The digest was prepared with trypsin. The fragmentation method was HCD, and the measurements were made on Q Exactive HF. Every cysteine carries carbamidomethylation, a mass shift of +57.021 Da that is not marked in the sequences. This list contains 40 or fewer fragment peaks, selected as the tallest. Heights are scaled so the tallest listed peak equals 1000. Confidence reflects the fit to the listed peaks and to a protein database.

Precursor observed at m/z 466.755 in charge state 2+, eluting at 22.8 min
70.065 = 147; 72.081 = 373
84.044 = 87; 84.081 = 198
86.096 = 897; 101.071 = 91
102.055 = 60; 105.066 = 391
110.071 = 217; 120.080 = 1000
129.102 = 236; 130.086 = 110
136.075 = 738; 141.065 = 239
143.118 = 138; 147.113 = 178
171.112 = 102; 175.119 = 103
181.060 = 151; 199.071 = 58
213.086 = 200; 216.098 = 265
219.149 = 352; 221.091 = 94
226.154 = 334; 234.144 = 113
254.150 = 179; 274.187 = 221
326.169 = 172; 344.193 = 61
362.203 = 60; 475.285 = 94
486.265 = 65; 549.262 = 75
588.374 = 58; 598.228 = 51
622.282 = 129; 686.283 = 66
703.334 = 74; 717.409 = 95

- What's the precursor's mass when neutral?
  931.495 Da [(m/z − 1.00728) × 2].

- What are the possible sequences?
  SQELLQSK
Posterior probability: 99%

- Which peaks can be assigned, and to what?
  84.044: imm(E-H2O), 84.081: imm(K-NH3), 86.096: imm(L/I), 101.071: imm(Q), 102.055: imm(E), 129.102: y1-H2O+, 130.086: y1-NH3+, 147.113: y1+, 199.071: b2-NH3+, 216.098: b2+, 234.144: y2+, 344.193: y3-H2O+, 362.203: y3+, 475.285: y4+, 588.374: y5+, 717.409: y6+

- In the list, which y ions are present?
  y1, y2, y3, y4, y5 and y6.

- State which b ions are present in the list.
  b2.

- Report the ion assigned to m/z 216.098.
  You are looking at b2+ at m/z 216.098, which corresponds to the first 2 residues (SQ), charge 1+.

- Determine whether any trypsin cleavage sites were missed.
  None present.